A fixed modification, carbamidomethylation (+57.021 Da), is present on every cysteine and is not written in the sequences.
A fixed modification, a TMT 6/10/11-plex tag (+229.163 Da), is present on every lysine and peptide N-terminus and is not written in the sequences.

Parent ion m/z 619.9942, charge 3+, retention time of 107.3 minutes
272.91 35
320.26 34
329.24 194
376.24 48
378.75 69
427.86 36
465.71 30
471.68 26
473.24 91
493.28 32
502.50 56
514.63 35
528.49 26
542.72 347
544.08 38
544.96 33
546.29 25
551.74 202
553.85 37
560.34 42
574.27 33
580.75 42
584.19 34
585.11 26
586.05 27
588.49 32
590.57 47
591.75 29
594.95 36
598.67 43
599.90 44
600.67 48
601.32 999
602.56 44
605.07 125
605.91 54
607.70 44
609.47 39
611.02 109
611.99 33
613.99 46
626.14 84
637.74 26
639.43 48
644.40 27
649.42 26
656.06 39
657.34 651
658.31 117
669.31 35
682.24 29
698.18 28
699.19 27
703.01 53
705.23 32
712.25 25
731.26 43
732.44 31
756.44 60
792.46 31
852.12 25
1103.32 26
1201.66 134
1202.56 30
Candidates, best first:
#1 M[+15.9949]MCTFSVVPSPK [75%]
#2 MM[+15.9949]CTFSVVPSPK [25%]
These differ only in where the modification sits.
Neutral mass: 1856.961 Da
Fragment assignments (best match):
272.91 35 ?
320.26 34 ?
329.24 194 y4++
376.24 48 y1
378.75 69 y5++
427.86 36 ?
465.71 30 ?
471.68 26 ?
473.24 91 y2
493.28 32 ?
502.50 56 ?
514.63 35 ?
528.49 26 ?
542.72 347 b7-H2O++
544.08 38 ?
544.96 33 ?
546.29 25 ?
551.74 202 b7++
553.85 37 ?
560.34 42 y3
574.27 33 ?
580.75 42 ?
584.19 34 ?
585.11 26 ?
586.05 27 ?
588.49 32 ?
590.57 47 ?
591.75 29 ?
594.95 36 ?
598.67 43 ?
599.90 44 ?
600.67 48 ?
601.32 999 b8++
602.56 44 ?
605.07 125 ?
605.91 54 ?
607.70 44 ?
609.47 39 ?
611.02 109 ?
611.99 33 ?
613.99 46 ?
626.14 84 ?
637.74 26 ?
639.43 48 ?
644.40 27 ?
649.42 26 ?
656.06 39 ?
657.34 651 y4
658.31 117 y4 iso1
669.31 35 ?
682.24 29 ?
698.18 28 ?
699.19 27 ?
703.01 53 ?
705.23 32 ?
712.25 25 ?
731.26 43 ?
732.44 31 ?
756.44 60 y5
792.46 31 ?
852.12 25 ?
1103.32 26 ?
1201.66 134 b8
1202.56 30 b8 iso1

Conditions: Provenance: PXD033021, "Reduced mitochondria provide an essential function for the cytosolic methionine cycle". Derived from Paratrimastix pyriformis. Sample conditions: material: cells; tmt channels: differential centrifugation subcellular fractions (LOPIT). Cleavage enzyme: trypsin. Note that the data were acquired on Orbitrap Fusion with CID fragmentation. Expect fragment mass errors of up to 0.5 m/z.